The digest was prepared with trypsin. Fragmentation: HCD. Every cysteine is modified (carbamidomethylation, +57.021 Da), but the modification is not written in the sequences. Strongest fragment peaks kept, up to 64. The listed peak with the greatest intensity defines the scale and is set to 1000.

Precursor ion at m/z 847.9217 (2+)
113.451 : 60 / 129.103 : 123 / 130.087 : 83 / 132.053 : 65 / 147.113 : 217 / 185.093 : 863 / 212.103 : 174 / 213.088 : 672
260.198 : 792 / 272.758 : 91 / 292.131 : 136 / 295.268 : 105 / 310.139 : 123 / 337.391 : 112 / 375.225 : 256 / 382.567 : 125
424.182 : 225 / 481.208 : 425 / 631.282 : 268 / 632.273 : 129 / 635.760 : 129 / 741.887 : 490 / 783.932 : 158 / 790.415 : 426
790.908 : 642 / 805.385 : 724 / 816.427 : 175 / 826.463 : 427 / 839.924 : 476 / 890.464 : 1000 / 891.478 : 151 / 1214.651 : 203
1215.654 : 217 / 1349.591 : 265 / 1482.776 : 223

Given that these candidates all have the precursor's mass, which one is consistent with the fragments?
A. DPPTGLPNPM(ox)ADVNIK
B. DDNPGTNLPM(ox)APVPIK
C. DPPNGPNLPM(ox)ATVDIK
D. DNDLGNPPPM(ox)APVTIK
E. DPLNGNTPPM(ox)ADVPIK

Candidate C. Compare the matched b and y ions: 7 for A, 3 for B, 13 for C, 3 for D and 6 for E.

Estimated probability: 0.90
Fragment annotation: y1 147.11, y2 260.20, y3 375.23, y8 890.46, y11 1214.65, y14 1482.78, y14²⁺ 741.89, y15²⁺ 790.42, b2 213.09, b3 310.14, b4 424.18, b5 481.21, b8 805.39, y1-H2O 129.10, y1-NH3 130.09, y8-CH4SO 826.46, b3-H2O 292.13, a2 185.09, internal PN 212.10, y11+i 1215.65